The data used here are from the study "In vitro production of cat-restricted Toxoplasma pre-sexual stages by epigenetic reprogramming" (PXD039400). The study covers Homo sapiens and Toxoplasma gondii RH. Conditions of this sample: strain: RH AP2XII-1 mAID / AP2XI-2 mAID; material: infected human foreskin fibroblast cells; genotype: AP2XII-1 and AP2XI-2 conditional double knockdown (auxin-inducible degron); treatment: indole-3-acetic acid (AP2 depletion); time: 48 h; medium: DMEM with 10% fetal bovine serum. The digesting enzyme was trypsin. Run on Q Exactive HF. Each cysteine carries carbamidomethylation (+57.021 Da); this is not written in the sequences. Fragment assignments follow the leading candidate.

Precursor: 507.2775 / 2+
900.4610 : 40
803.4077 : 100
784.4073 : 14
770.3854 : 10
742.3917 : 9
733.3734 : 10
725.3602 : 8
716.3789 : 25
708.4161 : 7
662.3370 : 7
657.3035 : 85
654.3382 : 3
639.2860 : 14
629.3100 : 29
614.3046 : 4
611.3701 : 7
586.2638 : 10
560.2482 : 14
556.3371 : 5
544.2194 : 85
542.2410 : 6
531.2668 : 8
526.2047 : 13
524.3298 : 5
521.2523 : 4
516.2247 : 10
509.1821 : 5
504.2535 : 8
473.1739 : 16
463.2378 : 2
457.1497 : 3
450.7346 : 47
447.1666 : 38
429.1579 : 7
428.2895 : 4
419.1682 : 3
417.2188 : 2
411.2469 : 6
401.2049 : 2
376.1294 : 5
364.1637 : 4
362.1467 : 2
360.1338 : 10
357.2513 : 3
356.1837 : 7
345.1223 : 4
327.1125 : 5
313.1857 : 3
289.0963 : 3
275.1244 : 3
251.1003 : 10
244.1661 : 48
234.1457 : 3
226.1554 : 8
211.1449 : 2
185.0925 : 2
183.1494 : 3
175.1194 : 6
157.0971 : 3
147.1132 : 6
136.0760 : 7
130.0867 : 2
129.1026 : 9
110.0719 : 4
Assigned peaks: y1 +K at 147.1132; y2 +P at 244.1661; y3 +I at 357.2513; y4 +A at 428.2895; y5 +Q at 556.3371; y6 +C at 716.3789; y7 +S at 803.4077; y8 +P at 900.4610; y8(2+) at 450.7346; b2 +LP at 211.1449; b5 +SCQ at 586.2638; b6 +A at 657.3035; b7 +I at 770.3854; y1-H2O at 129.1026; y1-NH3 at 130.0867; y2-H2O at 226.1554; b6-H2O at 639.2860; a2 at 183.1494; a6 at 629.3100; a7 at 742.3917; internal PS-CO at 157.0971; internal PS at 185.0925; internal CQ at 289.0963; internal QAI at 313.1857; internal PSC-H2O at 327.1125; internal PSC at 345.1223; internal CQA at 360.1338; internal SCQ at 376.1294; internal SCQA at 447.1666; internal PSCQA at 544.2194
Interpretation: LPSCQAIPK
Est. probability: 99%
Modifications: only the fixed ones
Formula: C44H76N12O13S
Precursor mass error: +2.9 ppm
Observed mass: 1012.540 Da
Order not shown by the fragments: none